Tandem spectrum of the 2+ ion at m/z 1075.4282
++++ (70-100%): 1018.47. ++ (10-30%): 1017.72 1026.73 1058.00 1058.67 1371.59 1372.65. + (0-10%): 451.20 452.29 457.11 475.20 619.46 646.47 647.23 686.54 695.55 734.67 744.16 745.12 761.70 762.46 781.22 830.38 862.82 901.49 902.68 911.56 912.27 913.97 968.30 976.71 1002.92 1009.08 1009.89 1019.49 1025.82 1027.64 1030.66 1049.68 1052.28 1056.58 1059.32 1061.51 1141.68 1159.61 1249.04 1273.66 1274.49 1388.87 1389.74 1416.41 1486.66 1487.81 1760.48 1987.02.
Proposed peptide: QSIYGDDPDEES(ph)DSGAKEK
Conf.: 0.95
Theoretical neutral mass: 2148.8372 Da; Bond coverage: 7 of 18; Stretches of unproven order: Q1-I3, Y4-D6, S12-D13, S14-K19
Ions assigned:
y6+: 619.46
b6-NH3+: 647.23
y12++: 686.54
y13++: 744.16
y8+: 901.49
y16++: 911.56
prec-H3PO4++: 1026.73
y10-H3PO4+: 1061.51
y10-H2O+: 1141.68
y10+: 1159.61
y12-H3PO4+: 1273.66
y11+: 1274.49
y12+: 1371.59
y12+ M+1: 1372.65
y13+: 1486.66
y13+ M+1: 1487.81

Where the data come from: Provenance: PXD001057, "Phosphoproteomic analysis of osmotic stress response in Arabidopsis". Sample from Arabidopsis thaliana. Experimental condition: strain: Columbia-0; genotype: wild type; time: 10 d growth, 5 min treatment; medium: modified Murashige and Skoog liquid medium with 1% sucrose; extract: soluble fraction, phosphopeptides enriched by TiO2; fraction: SCX fraction 8. Data were collected on LTQ Orbitrap. The fragment scans are low resolution (about ±0.5 m/z).